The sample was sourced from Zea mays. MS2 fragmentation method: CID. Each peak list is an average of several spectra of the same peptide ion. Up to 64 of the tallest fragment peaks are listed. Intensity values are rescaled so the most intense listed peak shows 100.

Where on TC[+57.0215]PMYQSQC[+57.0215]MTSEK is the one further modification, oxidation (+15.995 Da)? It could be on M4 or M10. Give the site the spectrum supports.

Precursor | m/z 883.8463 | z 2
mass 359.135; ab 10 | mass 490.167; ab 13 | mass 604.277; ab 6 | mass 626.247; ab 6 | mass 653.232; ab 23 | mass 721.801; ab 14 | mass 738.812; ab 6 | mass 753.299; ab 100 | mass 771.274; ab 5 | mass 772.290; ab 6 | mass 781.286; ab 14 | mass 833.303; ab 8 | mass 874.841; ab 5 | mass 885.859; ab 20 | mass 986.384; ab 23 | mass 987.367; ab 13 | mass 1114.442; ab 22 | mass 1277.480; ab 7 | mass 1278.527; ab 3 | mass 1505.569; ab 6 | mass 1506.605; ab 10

M10 accounts for b5 at 653.232, y8 at 986.384 and y9 at 1114.442, which M4 cannot do. Site: M10. Peptide: TC[+57.0215]PMYQSQC[+57.0215]M[+15.9949]TSEK.

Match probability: 0.99
Interpreted peaks: 771.27 (y6), 986.38 (y8), 1114.44 (y9), 1277.48 (y10), 1505.57 (y12), 753.30 (y12 2+), 833.30 (y13 2+), 359.14 (b3), 490.17 (b4), 653.23 (b5), 781.29 (b6), 874.84 (p-H2O 2+)